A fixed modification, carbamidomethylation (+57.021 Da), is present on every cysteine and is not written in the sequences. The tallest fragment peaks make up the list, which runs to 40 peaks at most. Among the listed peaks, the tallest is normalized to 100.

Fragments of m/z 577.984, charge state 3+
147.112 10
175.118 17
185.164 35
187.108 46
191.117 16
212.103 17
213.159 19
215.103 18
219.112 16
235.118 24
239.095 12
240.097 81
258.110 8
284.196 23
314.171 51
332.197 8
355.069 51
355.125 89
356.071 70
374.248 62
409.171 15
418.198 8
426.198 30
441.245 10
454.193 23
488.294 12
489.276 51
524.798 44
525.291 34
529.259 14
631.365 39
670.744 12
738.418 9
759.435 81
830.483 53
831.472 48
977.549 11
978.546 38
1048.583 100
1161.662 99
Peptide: EQDVVIAFASALNARK
Probability correct: 0.99
Modifications: none
Elemental formula: C76H126N22O24
Cleavages seen: 9 of 15
Protein match: Propionyl-CoA carboxylase alpha chain, mitochondrial (pcca-1, Q19842)
Taxon: Caenorhabditis elegans
Observed mass: 1730.930 Da
Residues the ladder does not order: E1-Q2, D3-V5, S10-L12, A14-R15
Labelled peaks: 147.11 = y1; 374.25 = y3; 488.29 = y4; 759.44 = y7; 830.48 = y8; 977.55 = y9; 489.28 = y9++; 1048.58 = y10; 524.80 = y10++; 1161.66 = y11; 258.11 = b2; 240.10 = b2-H2O; 355.13 = b3-H2O; 454.19 = b4-H2O; 185.16 = internal-VI-CO; 187.11 = internal-DV-CO; 191.12 = internal-AF-CO; 213.16 = internal-VI; 215.10 = internal-DV; 219.11 = internal-AF; 284.20 = internal-VIA; 314.17 = internal-DVV; 332.20 = internal-IAF

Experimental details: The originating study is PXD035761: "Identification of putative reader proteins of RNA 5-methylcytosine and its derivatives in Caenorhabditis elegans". The sample comes from Caenorhabditis elegans. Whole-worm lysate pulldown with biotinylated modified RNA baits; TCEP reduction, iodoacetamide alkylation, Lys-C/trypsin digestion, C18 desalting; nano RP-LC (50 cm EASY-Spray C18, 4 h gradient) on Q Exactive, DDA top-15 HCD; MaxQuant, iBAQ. Conditions of this sample: material: whole worm lysate, RNA bait pulldown; time: gravid adult; medium: NGM plates with E. coli HB101. The peptides come from proteins digested with trypsin. The data come from Q Exactive. These are deconvoluted peaks, so an ion of higher charge, the precursor included, can appear at its 1+ m/z.